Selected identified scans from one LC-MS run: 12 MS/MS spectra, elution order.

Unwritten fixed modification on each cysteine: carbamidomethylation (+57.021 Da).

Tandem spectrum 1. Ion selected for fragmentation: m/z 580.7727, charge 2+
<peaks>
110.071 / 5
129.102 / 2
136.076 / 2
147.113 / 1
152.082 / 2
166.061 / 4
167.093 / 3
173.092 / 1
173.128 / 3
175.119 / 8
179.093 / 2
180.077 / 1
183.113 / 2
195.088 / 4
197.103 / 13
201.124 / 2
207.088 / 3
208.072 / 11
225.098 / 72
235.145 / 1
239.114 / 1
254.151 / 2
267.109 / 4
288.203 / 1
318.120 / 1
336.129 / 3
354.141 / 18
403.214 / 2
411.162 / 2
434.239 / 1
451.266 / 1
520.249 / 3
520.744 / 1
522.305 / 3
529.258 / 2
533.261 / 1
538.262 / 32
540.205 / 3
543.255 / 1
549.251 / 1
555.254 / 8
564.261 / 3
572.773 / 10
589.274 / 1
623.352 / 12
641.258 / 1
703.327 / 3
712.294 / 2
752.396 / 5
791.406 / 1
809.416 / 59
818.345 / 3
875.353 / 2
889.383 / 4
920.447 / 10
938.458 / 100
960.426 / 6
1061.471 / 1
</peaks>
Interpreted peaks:
175.12 → y1
960.43 → y9
889.38 → y8
818.35 → y7
173.13 → a2
703.33 → y6
201.12 → b2
403.21 → y3
254.15 → b3-H2O
183.11 → b2-H2O
589.27 → y5
1061.47 → y10
Peptide: VTAADNGEPMR (confidence 90%)
Modifications: none | Mass error: +1.4 ppm | Intensity explained: 8% | Taxon: Mus musculus

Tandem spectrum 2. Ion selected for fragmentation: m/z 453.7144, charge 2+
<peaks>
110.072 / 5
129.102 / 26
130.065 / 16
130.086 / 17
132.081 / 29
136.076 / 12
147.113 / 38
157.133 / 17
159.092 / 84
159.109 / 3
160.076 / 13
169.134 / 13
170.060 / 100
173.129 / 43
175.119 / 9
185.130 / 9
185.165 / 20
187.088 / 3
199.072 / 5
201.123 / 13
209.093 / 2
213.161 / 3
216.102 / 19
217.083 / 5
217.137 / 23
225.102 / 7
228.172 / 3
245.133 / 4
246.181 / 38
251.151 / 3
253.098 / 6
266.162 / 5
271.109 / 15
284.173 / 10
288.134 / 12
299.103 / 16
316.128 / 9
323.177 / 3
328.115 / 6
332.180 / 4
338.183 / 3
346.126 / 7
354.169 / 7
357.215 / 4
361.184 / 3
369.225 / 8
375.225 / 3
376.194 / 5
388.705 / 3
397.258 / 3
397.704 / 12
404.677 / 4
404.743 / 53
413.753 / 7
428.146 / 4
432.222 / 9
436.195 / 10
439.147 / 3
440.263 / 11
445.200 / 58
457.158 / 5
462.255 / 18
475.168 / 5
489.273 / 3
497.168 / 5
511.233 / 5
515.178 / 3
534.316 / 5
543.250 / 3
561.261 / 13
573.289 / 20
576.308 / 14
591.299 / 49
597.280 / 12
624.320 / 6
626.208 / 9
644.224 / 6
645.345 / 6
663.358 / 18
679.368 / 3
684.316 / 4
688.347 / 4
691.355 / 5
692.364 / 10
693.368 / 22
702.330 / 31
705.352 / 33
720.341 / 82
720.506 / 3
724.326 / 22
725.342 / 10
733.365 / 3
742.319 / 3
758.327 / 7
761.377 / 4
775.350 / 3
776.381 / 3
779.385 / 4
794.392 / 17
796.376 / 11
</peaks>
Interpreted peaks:
159.09 → W immonium
720.34 → y6
445.20 → p-NH3++
591.30 → y5
147.11 → y1
246.18 → y2
702.33 → y6-H2O
129.10 → y1-H2O
573.29 → y5-H2O
462.26 → y4
130.09 → y1-NH3
288.13 → a2
316.13 → b2
346.13 → internal-EES
328.12 → internal-EES-H2O
475.17 → internal-EESE
357.22 → y3-H2O
228.17 → y2-H2O
375.23 → y3
Peptide: WEESEVK (confidence 99%)
Modifications: none | Mass error: +1.3 ppm | Intensity explained: 37% | Taxon: Mus musculus

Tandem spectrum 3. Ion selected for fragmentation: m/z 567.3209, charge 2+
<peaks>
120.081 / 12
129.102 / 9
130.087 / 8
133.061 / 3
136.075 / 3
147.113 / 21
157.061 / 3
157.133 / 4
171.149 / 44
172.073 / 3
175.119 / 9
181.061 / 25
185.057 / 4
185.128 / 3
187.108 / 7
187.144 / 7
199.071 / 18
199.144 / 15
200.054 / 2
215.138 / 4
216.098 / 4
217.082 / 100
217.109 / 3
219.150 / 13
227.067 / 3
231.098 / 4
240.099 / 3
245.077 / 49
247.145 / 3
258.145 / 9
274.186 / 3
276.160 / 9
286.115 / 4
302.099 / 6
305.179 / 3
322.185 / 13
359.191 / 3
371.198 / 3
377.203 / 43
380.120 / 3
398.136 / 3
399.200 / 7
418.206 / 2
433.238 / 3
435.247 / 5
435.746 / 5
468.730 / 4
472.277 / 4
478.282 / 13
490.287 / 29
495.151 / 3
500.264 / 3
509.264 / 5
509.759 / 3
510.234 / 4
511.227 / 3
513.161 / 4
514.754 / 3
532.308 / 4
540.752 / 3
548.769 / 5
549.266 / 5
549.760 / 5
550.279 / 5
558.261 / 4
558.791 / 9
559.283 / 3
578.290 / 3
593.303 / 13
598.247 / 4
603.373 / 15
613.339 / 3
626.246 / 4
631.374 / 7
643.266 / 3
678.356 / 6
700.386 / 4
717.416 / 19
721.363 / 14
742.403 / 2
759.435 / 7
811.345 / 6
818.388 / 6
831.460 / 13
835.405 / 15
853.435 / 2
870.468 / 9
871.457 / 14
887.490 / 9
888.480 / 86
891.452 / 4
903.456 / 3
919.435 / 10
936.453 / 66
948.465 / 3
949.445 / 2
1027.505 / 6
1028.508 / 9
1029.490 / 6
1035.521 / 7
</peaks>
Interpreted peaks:
147.11 → y1
219.15 → a2
120.08 → F immonium
258.15 → y5-NH3++
129.10 → y1-H2O
887.49 → y8
870.47 → y8-NH3
130.09 → y1-NH3
631.37 → y6
759.44 → y7
509.26 → y9-NH3++
435.75 → y8-H2O++ M+1
435.25 → y8-H2O++
532.31 → y5
433.24 → y4
247.15 → b2
305.18 → y3
742.40 → y7-NH3
Peptide: VFQQVVQASK (confidence 90%)
Modifications: none | Mass error: +2.8 ppm | Intensity explained: 13% | Taxon: Mus musculus
Another precursor seems to contribute: DEGNNLLTEK, charge 2, m/z 566.78; its peaks: b2 245.08, b3 302.10, y3 377.20, y4 490.29, y5 603.37, b6 643.27, y6 717.42, y7 831.46, y8 888.48

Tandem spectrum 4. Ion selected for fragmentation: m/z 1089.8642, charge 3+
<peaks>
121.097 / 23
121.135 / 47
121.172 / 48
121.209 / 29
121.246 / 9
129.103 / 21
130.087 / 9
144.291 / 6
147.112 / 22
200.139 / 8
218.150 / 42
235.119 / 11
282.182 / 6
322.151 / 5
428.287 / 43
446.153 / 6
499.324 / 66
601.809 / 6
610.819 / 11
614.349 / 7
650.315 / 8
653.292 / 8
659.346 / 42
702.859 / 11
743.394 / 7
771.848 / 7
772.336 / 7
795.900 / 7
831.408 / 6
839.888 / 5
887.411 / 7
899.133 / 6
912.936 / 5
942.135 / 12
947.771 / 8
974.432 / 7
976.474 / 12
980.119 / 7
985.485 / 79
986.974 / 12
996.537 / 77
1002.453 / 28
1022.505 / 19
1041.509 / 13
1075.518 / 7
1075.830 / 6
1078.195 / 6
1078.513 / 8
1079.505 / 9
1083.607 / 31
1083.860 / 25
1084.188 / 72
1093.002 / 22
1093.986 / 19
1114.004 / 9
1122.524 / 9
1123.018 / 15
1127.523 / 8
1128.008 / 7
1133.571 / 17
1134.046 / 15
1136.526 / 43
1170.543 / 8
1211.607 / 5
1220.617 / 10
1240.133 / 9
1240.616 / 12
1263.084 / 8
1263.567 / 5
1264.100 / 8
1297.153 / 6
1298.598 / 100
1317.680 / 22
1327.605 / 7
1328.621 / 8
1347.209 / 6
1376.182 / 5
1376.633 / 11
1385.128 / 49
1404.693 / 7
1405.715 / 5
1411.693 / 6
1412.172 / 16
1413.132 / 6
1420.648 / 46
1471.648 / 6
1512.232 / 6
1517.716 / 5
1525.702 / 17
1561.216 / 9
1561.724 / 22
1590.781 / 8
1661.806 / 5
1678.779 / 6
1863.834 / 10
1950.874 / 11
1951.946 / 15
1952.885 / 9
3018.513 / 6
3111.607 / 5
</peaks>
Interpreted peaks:
1298.60 → b12
985.49 → y20++
996.54 → y10
1084.19 → p-NH3+++
499.32 → y5
1385.13 → b27++
1420.65 → b28++
428.29 → y4
1136.53 → b22++
659.35 → y13++
218.15 → y2
1002.45 → b9
1083.86 → p-H2O+++
1561.72 → b31++ M+1
1093.00 → b21++
1317.68 → y13
147.11 → y1
129.10 → y1-H2O
1022.51 → y30+++
1525.70 → b30++
1133.57 → y23++
1951.95 → y20-H2O
976.47 → y20-H2O++
1376.63 → b27-NH3++
702.86 → y14++
610.82 → y12++
1950.87 → b19
235.12 → internal-PH
1863.83 → b18
1220.62 → y12
1561.22 → b31++
130.09 → y1-NH3
1240.13 → y25++
1170.54 → b11
1590.78 → y16
200.14 → y2-H2O
1127.52 → b22-H2O++
1263.08 → b25++
1128.01 → b22-NH3++
795.90 → y16++
614.35 → y6
743.39 → y7
1404.69 → y14
1327.61 → b26++
282.18 → internal-API
446.15 → b4
1411.69 → y28++
1347.21 → y27++
601.81 → y12-H2O++
831.41 → y17++
322.15 → internal-SPH
1661.81 → y17
1211.61 → y24++
Peptide: SDNEETLGRPAQPPNAGESPHSPGVEDAPIAK (confidence 90%)
Modifications: none | Mass error: +8.2 ppm | Intensity explained: 68% | Taxon: Mus musculus

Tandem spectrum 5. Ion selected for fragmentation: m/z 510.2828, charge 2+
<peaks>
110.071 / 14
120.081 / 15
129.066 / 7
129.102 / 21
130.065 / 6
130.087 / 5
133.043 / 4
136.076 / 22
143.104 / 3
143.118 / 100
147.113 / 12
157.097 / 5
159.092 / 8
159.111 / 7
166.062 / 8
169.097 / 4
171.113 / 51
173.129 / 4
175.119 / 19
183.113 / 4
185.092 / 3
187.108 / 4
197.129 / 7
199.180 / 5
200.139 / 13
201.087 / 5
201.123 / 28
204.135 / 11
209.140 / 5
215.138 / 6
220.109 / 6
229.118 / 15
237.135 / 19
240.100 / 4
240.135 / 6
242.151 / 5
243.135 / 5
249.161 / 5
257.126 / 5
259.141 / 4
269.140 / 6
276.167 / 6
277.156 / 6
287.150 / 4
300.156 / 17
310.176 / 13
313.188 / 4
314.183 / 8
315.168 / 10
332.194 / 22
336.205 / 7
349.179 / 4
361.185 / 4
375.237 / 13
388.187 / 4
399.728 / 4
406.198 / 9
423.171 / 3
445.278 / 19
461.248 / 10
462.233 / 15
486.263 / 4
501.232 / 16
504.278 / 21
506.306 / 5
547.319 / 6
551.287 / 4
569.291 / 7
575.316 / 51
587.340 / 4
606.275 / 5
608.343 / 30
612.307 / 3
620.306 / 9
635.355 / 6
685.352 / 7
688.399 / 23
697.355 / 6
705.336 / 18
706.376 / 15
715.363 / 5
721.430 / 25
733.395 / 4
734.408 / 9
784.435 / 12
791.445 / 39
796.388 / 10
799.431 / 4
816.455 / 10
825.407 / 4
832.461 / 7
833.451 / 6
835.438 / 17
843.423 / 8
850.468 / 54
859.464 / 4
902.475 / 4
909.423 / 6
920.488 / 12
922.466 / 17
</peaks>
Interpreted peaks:
791.45 → y7
201.12 → a2
175.12 → y1
229.12 → b2
920.49 → y8
902.48 → y8-H2O
Peptide: VEGTTMLIR (confidence 90%)
Modifications: none | Mass error: +2.9 ppm | Intensity explained: 10% | Taxon: Mus musculus
Another precursor seems to contribute: EKESLQQLAEVTR, charge 3, m/z 510.94; its peaks: y2 276.17, y3 375.24, y4 504.28, y5 575.32, y6 688.40, b6 715.36, y7 816.46, b7 843.42

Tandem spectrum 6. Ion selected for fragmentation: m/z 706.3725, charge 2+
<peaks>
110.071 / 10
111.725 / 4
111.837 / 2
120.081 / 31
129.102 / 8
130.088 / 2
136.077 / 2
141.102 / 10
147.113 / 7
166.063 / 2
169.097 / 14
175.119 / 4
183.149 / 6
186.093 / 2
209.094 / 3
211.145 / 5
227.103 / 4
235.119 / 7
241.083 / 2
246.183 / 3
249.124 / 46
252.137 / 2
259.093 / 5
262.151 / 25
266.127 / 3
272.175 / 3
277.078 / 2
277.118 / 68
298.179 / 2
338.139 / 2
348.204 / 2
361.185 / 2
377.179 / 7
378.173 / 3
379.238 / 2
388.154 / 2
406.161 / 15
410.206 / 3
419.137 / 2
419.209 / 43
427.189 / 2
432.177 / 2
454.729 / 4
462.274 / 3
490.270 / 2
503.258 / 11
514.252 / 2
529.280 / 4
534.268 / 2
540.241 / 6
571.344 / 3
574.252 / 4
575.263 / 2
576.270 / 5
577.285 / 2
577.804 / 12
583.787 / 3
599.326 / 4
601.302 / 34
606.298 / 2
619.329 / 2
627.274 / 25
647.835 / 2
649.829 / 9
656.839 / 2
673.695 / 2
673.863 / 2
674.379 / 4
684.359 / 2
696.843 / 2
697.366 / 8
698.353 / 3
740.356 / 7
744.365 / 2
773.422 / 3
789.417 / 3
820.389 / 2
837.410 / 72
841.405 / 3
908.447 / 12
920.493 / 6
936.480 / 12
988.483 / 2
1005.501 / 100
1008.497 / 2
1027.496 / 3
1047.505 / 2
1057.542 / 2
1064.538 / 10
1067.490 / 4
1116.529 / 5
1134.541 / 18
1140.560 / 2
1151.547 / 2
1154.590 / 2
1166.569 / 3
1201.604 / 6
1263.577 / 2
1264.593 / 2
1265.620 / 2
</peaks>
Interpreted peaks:
120.08 → F immonium
577.80 → y10++
110.07 → H immonium
697.37 → p-H2O++
129.10 → a2
147.11 → y1
920.49 → y8
529.28 → y9++
1067.49 → b10
773.42 → y7
583.79 → b11++
246.18 → y2
841.41 → b8
571.34 → y5
1166.57 → b11
1154.59 → y10
130.09 → y1-NH3
1057.54 → y9
619.33 → y11-H2O++
647.84 → y12-H2O++
1265.62 → b12
656.84 → y12++
Peptide: VGTPHFMAPEVVK (confidence 90%)
Modifications: none | Mass error: -1.8 ppm | Intensity explained: 15% | Taxon: Mus musculus
Another precursor seems to contribute: FEEPAPLSYDSR, charge 2, m/z 705.83; its peaks: y1 175.12, y2 262.15, b2 277.12, y3 377.18, b3 406.16, y4 540.24, b5 574.25, y5 627.27, y6 740.36, y7 837.41, y8 908.45, y9 1005.50, y10 1134.54, y11 1263.58

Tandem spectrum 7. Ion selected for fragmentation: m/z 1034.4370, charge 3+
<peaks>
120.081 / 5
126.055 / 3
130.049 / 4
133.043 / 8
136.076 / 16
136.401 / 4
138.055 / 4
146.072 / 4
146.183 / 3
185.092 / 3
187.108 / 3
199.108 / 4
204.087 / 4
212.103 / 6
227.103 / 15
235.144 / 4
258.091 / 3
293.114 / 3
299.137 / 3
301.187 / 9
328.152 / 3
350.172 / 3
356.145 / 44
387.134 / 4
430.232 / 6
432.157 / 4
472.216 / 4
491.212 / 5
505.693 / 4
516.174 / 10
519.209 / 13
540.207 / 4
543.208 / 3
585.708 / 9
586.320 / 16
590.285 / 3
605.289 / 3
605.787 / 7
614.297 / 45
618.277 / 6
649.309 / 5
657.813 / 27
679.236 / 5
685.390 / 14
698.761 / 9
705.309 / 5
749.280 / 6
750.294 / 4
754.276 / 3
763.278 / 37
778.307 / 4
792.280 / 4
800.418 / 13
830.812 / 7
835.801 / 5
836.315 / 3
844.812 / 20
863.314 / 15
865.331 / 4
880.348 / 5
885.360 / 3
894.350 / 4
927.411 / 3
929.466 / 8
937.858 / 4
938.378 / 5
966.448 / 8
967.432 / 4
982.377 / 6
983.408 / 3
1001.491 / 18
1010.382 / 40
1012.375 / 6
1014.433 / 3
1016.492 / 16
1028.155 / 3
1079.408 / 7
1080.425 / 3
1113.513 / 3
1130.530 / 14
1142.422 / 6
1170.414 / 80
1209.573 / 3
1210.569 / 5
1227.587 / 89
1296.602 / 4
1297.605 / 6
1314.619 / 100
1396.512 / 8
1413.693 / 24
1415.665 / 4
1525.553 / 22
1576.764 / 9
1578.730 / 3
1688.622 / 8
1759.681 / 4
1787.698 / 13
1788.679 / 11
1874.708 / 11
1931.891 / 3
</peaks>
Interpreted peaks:
1314.62 → y13
1227.59 → y12
1170.41 → b9
614.30 → y12++
356.15 → internal-PEE
1010.38 → b8
763.28 → b12++
657.81 → y13++
1413.69 → y14
1525.55 → b12
844.81 → b13++
136.08 → Y immonium
586.32 → y6
1016.49 → y10
227.10 → internal-PE
863.31 → b7
1130.53 → y11
685.39 → y7
519.21 → internal-PEEY
800.42 → y8
1787.70 → b14
1874.71 → b15
516.17 → internal-CPEE
585.71 → b9++
1576.76 → y15
301.19 → y3
698.76 → b11++
1396.51 → b11
929.47 → y9
1688.62 → b13
133.04 → C(cam) immonium
966.45 → y18++
605.79 → y12-NH3++
430.23 → y4
618.28 → internal-PEEYV
212.10 → internal-PN
1142.42 → a9
1297.61 → y13-NH3
1210.57 → y12-NH3
705.31 → internal-PEEYVS
120.08 → F immonium
835.80 → b13-H2O++
649.31 → y13-NH3++
894.35 → b14++
199.11 → internal-PE-CO
1759.68 → a14
937.86 → b15++
387.13 → internal-CPE
472.22 → b4
432.16 → b7++
1296.60 → y13-H2O
505.69 → b8++
792.28 → b6
350.17 → internal-YVS
754.28 → b12-H2O++
1931.89 → y18
299.14 → internal-SPN
1209.57 → y12-H2O
293.11 → internal-EY
258.09 → internal-CP
187.11 → internal-VS
1113.51 → y11-NH3
543.21 → internal-PNSED
185.09 → internal-SP
605.29 → y12-H2O++
Peptide: REGECCAFCPEEYVSPNSEDVGVEGPK (confidence 99%)
Modifications: only the fixed ones | Mass error: +1.4 ppm | Intensity explained: 85% | Taxon: Mus musculus

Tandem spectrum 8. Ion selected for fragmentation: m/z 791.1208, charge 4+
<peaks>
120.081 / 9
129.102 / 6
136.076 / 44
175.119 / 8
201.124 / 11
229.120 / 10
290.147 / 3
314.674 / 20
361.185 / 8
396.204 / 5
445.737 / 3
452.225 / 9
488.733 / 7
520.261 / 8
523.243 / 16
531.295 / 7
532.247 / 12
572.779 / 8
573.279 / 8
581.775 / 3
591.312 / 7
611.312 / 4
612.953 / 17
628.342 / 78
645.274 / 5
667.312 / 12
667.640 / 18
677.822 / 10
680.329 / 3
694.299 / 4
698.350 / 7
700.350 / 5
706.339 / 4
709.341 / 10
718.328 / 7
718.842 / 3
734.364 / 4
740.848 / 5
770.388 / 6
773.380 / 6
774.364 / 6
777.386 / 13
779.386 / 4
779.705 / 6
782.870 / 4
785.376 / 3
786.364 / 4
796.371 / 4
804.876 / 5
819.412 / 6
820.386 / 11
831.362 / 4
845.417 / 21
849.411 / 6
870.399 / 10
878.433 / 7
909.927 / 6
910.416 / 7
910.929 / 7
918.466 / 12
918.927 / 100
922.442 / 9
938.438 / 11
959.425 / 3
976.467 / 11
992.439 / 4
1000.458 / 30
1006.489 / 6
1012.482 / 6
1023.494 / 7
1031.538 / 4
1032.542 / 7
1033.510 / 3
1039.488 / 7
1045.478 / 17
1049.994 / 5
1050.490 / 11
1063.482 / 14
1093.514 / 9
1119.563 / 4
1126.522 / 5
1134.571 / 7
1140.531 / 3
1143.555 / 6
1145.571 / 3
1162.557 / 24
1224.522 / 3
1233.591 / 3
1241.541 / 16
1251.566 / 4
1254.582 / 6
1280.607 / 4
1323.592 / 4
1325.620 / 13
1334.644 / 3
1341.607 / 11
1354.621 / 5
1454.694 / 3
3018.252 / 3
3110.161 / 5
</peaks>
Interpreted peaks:
918.93 → y15++
136.08 → Y immonium
1000.46 → y16++
1162.56 → b10
845.42 → b7
667.64 → y16+++ M+1
612.95 → y15+++
1045.48 → b9-H2O
523.24 → b9-H2O++
1063.48 → b9
1325.62 → b11
777.39 → y6
667.31 → y16+++
532.25 → b9++
201.12 → internal-LD-CO
1050.49 → y17++ M+1
976.47 → b8
229.12 → internal-LD
870.40 → y14++
1093.51 → y18++
120.08 → F immonium
452.23 → y3
175.12 → y1
573.28 → b10-NH3++
572.78 → b10-H2O++
878.43 → y7
488.73 → b8++
698.35 → b6
910.42 → y15-NH3++
909.93 → y15-H2O++
1006.49 → y8
1143.56 → y9
1126.52 → y9-NH3
1049.99 → y17++
804.88 → y13++
740.85 → y12++
694.30 → internal-PMQAEH
796.37 → y13-NH3++
1280.61 → y10
611.31 → b5
581.78 → b10++
959.43 → b8-NH3
680.33 → y5
Peptide: LRPEDSFMSVYPMQAEHHQTPLDYNR (confidence 99%)
Modifications: none | Mass error: +1.5 ppm | Intensity explained: 57% | Taxon: Mus musculus
Another precursor seems to contribute: KDLYANNVLSGGTTM[+15.9949]YPGIADR, charge 3, m/z 791.39; its peaks: y2 290.15, y3 361.19, b5 591.31, y6 628.34, b8 918.47, y8 938.44, y9 1039.49, y10 1140.53, y12 1254.58, y13 1341.61, y14 1454.69

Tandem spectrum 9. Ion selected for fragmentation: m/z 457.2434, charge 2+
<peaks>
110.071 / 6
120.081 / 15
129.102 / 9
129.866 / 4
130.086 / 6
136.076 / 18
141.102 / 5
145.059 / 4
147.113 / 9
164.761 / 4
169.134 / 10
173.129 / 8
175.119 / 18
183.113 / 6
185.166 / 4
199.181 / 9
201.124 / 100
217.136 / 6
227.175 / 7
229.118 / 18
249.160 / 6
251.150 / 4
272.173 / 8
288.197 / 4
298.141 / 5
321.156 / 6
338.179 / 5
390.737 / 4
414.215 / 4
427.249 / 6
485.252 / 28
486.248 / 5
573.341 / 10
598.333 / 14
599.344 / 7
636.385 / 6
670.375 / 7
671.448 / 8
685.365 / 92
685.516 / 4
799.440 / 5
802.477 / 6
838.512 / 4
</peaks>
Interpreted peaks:
201.12 → a2
685.37 → y5
485.25 → y3
229.12 → b2
175.12 → y1
136.08 → Y immonium
120.08 → F immonium
598.33 → y4
321.16 → y2-NH3
298.14 → b3-H2O
338.18 → y2
Peptide: DLSIFYR (confidence 98%)
Modifications: none | Mass error: +1.9 ppm | Intensity explained: 62% | Taxon: Mus musculus

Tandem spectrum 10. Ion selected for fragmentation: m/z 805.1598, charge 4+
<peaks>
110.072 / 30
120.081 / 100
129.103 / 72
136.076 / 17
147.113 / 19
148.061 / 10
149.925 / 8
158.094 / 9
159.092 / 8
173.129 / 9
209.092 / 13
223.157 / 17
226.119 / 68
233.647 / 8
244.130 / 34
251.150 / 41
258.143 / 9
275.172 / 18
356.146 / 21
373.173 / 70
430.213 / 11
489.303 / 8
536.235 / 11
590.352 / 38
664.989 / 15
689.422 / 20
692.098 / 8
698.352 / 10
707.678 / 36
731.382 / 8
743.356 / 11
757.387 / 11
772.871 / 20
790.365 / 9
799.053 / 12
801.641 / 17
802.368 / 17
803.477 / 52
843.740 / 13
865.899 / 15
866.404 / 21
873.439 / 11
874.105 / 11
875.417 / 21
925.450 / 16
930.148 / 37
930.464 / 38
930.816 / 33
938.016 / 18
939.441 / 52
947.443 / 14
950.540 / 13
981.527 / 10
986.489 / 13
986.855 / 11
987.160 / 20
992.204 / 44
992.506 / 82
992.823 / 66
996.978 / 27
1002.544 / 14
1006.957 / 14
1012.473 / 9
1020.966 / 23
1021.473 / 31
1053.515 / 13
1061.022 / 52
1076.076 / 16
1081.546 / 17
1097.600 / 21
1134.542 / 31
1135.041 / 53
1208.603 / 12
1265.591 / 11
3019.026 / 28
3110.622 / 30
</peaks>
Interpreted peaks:
120.08 → F immonium
129.10 → y1-H2O
373.17 → internal-GLSD
226.12 → b2-H2O
1135.04 → b19++ M+1
803.48 → y7
1061.02 → b18++
590.35 → y5
930.15 → y24+++
707.68 → b18+++
244.13 → b2
1134.54 → b19++
110.07 → H immonium
996.98 → b17++
1097.60 → y9
689.42 → y6
147.11 → y1
275.17 → y2
938.02 → y16++
802.37 → b7
664.99 → b17+++
947.44 → b16++
843.74 → b21+++
950.54 → y8
1208.60 → y20++
430.21 → b3
873.44 → y22+++
258.14 → y2-NH3
790.37 → b13-NH3++
489.30 → y4
159.09 → W immonium
Peptide: DKWGLSDEHFQPRPEAVQFFNVTTLQK (confidence 99%)
Modifications: none | Mass error: +3.4 ppm | Intensity explained: 50% | Taxon: Mus musculus

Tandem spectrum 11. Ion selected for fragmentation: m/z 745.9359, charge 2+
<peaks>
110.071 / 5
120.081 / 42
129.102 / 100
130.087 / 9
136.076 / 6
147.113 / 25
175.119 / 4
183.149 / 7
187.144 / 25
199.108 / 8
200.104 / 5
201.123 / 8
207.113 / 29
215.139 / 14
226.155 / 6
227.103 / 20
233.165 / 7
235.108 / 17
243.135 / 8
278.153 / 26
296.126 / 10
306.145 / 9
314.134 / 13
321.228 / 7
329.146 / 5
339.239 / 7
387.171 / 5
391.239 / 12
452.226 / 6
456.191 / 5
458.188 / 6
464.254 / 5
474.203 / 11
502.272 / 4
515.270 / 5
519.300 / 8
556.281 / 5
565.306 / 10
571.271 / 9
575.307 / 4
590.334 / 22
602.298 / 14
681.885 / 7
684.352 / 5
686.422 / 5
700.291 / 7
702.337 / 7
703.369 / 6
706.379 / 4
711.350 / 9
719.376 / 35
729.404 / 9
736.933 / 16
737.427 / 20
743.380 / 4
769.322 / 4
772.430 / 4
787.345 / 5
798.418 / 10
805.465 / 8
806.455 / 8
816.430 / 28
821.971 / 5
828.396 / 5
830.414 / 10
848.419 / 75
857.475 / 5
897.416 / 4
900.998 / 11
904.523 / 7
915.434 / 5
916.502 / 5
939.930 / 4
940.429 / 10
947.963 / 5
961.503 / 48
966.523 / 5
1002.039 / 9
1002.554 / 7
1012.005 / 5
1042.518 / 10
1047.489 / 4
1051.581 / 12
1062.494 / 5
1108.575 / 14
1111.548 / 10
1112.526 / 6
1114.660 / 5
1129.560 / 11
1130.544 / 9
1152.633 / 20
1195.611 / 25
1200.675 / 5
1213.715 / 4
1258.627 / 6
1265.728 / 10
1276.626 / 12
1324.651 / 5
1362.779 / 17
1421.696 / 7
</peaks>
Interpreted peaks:
129.10 → y1-H2O
120.08 → F immonium
278.15 → y2
147.11 → y1
737.43 → p-NH3++
1152.63 → y10
1362.78 → y12
736.93 → p-H2O++
1051.58 → y9
1265.73 → y11
130.09 → y1-NH3
681.89 → y12++
321.23 → b3-H2O
339.24 → b3
904.52 → y8
226.16 → b2
1114.66 → b10
686.42 → b6
464.25 → y4
706.38 → y6
1213.72 → b11
Peptide: KPITFVVLESVMK (confidence 99%)
Modifications: none | Mass error: -0.4 ppm | Intensity explained: 30% | Taxon: Mus musculus
Another precursor seems to contribute: TLKPGTMSPESFLEEAQIMK, charge 3, m/z 746.38; its peaks: b2 215.14, y3 391.24, y5 590.33, y6 719.38, b8 816.43, y7 848.42, y8 961.50, b10 1042.52, y9 1108.58, b11 1129.56, b12 1276.63, y11 1324.65, y12 1421.70

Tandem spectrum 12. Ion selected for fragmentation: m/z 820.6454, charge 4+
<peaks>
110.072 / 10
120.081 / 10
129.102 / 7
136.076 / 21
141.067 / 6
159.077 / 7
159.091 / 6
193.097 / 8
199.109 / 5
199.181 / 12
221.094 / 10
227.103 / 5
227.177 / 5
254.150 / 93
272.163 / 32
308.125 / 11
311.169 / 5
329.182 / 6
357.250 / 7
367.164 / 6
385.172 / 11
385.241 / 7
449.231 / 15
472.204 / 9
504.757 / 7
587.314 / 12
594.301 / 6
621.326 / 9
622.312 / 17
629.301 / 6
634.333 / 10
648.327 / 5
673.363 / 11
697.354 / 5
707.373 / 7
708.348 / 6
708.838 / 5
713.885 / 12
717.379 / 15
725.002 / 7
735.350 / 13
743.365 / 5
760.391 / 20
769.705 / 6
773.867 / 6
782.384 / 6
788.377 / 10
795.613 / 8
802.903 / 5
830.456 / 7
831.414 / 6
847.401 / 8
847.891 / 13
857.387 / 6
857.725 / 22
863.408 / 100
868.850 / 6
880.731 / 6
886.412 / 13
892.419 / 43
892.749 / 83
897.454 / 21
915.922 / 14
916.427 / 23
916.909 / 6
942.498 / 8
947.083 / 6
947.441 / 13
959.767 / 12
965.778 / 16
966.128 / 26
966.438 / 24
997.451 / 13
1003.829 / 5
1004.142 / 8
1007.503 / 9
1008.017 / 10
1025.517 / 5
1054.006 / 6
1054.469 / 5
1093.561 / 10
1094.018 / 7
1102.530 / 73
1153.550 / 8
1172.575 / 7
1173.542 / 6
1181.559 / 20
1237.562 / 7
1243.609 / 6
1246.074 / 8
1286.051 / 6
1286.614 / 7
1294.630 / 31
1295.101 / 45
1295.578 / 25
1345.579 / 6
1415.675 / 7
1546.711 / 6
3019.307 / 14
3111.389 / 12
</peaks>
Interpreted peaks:
863.41 → y23+++
254.15 → b3-H2O
892.75 → y24+++ M+1
1102.53 → y19++
1295.10 → b24-H2O++
892.42 → y24+++
272.16 → b3
1295.58 → b24-NH3++
916.43 → y16++ M+1
897.45 → y8
136.08 → Y immonium
760.39 → y7
1181.56 → y21++
622.31 → y11++
965.78 → y26+++
449.23 → y8++
915.92 → y16++
735.35 → y19+++
997.45 → y17++
587.31 → b6-H2O
199.18 → internal-LI-CO
308.13 → internal-GYS
673.36 → y6
385.17 → internal-PEGT
221.09 → internal-GY
110.07 → H immonium
120.08 → F immonium
1007.50 → y9-H2O
1246.07 → y22++
847.40 → y15++
193.10 → internal-GY-CO
1415.68 → y13
1094.02 → y19-NH3++
1172.58 → y10
1237.56 → y22-NH3++
357.25 → a4
159.08 → b2
385.24 → b4
1546.71 → y14
141.07 → b2-H2O
708.35 → y13++
1054.01 → y18++
773.87 → y14++
1243.61 → y11
1025.52 → y9
743.37 → y7-NH3
227.10 → internal-PE
227.18 → internal-LI
199.11 → internal-TP
Peptide: GTLIGYSPEGTPLYHFMGDAFQHSSQSVPR (confidence 99%)
Modifications: none | Mass error: +2.1 ppm | Intensity explained: 66% | Taxon: Mus musculus

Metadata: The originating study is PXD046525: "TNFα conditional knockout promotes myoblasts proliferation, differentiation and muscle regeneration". The sample was taken from Mus musculus. Experimental condition: material: primary myoblasts; genotype: floxed control (Tnf flox); time: 2 days differentiation; extract: nuclear protein fraction. Proteins were subjected to digestion with trypsin. Fragmentation was carried out by HCD, with Orbitrap Exploris 480 as the instrument.